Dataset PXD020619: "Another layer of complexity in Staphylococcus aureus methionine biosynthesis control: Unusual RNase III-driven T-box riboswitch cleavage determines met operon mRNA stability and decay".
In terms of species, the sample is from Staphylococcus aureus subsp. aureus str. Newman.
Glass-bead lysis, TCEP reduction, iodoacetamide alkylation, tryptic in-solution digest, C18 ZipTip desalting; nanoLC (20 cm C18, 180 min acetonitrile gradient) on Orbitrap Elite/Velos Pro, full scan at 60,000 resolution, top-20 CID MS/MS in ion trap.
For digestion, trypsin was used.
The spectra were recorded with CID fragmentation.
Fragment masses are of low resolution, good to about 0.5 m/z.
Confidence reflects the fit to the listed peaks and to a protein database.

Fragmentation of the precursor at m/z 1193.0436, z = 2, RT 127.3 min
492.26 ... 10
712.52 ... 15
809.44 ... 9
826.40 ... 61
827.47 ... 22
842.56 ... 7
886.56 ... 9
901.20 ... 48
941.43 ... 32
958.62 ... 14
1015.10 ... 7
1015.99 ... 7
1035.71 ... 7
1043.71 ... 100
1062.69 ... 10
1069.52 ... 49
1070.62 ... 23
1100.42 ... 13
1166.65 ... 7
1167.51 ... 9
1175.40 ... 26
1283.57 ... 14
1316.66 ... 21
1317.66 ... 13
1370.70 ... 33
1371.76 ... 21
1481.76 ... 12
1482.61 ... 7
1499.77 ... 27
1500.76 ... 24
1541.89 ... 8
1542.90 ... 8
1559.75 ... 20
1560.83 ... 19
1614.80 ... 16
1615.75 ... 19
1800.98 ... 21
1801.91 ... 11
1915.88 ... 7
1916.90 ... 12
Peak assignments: {"492.26": "y4", "712.52": "y6", "809.44": "y7-NH3", "826.40": "y7", "827.47": "y7+i", "886.56": "b7", "901.20": "y15^2", "941.43": "y8", "958.62": "y16^2", "1015.10": "y17^2", "1043.71": "y18^2", "1069.52": "y9", "1070.62": "y9+i", "1100.42": "y19^2", "1166.65": "y10-H2O", "1167.51": "y10-NH3", "1283.57": "y11", "1316.66": "b11", "1317.66": "b11+i", "1370.70": "y12", "1371.76": "y12+i", "1481.76": "y13-H2O", "1499.77": "y13", "1500.76": "y13+i", "1541.89": "b13-H2O", "1542.90": "b13-H2O+i", "1559.75": "b13", "1560.83": "b13+i", "1614.80": "y14", "1615.75": "y14+i", "1800.98": "y15", "1801.91": "y15+i", "1915.88": "y16"}
Potential peptides:
  WLGLDWDESVDKDNGYGPYR, probability 99%
Mods: none
Elemental formula: C108H149N27O35
Precursor mass error: +0.7 ppm
Backbone bonds with an ion: 14 of 19
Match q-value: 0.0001
Protein's organism: Staphylococcus aureus
Measured neutral mass: 2384.073 Da